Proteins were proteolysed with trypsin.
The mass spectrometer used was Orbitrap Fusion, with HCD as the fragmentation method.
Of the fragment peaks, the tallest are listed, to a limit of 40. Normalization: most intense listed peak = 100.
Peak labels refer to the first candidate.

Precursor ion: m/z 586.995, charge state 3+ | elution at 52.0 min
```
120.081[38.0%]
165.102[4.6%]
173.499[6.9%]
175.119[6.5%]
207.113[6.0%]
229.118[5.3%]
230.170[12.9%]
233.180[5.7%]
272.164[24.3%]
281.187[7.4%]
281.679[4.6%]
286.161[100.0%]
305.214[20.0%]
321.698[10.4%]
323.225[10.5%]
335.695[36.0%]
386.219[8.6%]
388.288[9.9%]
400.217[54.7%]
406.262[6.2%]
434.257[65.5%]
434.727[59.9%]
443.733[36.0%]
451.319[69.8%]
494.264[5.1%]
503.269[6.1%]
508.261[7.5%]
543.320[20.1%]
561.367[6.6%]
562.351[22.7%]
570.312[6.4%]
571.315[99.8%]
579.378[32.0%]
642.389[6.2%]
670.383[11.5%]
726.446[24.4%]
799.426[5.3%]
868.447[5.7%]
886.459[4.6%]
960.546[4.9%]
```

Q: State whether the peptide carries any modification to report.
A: Yes, it carries a TMTpro tag on the N-terminus and a TMTpro tag on K9.

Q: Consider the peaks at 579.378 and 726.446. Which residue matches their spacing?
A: The two peaks differ by 147.068; this matches phenylalanine (F), residue mass 147.068.

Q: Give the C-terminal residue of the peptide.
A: Lysine, K.

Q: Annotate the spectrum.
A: 451.319 y1 +K[+304.2071] | 579.378 y2 +Q | 726.446 y3 +F | 960.546 y5 +SF | 434.257 b1 +[+304.2071]-E | 571.315 b2 +H | 286.161 b2++ | 670.383 b3 +V | 335.695 b3++ | 799.426 b4 +E | 400.217 b4++ | 886.459 b5 +S | 443.733 b5++ | 561.367 y2-H2O | 562.351 y2-NH3 | 281.679 y2-NH3++ | 868.447 b5-H2O | 434.727 b5-H2O++ | 508.261 b6-H2O++ | 406.262 a1 | 543.320 a2 | 642.389 a3 | 229.118 VE internal | 120.081 immonium F | 305.214 tag ion

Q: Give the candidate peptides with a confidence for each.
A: [+304.2071]-EHVESFFQK[+304.2071]
Confidence in the match: 99%

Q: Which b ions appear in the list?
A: b1, b2, b3, b4 and b5.

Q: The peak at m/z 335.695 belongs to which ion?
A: The peak at m/z 335.695 is assigned to b3++, which represents the first 3 residues (EHV), charge 2+.

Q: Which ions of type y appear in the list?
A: y1, y2, y3 and y5.